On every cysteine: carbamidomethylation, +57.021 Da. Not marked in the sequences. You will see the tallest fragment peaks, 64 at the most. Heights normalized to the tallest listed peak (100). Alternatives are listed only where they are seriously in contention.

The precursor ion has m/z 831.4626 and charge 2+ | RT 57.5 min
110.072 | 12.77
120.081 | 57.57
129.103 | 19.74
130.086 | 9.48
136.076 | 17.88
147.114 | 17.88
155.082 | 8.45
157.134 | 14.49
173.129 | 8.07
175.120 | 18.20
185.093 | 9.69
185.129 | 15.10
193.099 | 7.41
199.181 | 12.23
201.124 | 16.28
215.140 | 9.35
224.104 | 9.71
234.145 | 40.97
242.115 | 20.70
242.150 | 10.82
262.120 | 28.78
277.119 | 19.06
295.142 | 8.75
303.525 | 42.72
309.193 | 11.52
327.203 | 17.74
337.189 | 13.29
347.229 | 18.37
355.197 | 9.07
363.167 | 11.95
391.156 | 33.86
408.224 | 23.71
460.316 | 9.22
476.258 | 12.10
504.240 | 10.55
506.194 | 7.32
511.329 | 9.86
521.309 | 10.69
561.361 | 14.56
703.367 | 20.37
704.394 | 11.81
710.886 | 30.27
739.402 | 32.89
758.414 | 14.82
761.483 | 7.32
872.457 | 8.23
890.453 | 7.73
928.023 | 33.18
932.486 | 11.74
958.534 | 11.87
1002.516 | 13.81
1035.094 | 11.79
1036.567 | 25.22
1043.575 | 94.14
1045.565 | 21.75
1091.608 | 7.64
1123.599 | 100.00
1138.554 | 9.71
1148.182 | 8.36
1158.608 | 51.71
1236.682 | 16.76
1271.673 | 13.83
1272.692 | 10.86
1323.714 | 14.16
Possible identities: {"LAGPSISGW[Dioxidation]TVTLISK": "85%"}
Modified residues: dioxidation on W9; Error: +4.2 ppm; Matched intensity: 38%; Bonds covered: 12 of 15; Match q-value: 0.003; Source protein: Extracellular solute-binding protein (KB449_06045, A0ABT6TDU5); Residues: 382-397; Residues whose order the peaks leave open: L1-A2, G8-W9, T10-V11
Labelled peaks:
y1 147.114
y2 234.145
y3 347.229
y4 460.316
y5 561.361
y7 761.483
y9 1036.567
y10 1123.599
y11 1236.682
y12 1323.714
y13++ 710.886
y14++ 739.402
b2 185.129
b3 242.150
y1-H2O 129.103
y1-NH3 130.086
b5-H2O 408.224
b6-H2O 521.309
a2 157.134
GPS-H2O internal 224.104
GPS internal 242.115
GPSI internal 355.197

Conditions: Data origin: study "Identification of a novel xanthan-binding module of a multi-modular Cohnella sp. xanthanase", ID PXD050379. Organism(s): Cohnella sp. Sample conditions: strain: 56 VKM B-36720; genome: JAZDQE000000000; material: culture supernatant (secretome); extract: in-gel tryptic digest. Proteins were proteolysed with trypsin. The instrument in this experiment was Q Exactive HF; ions were fragmented by HCD.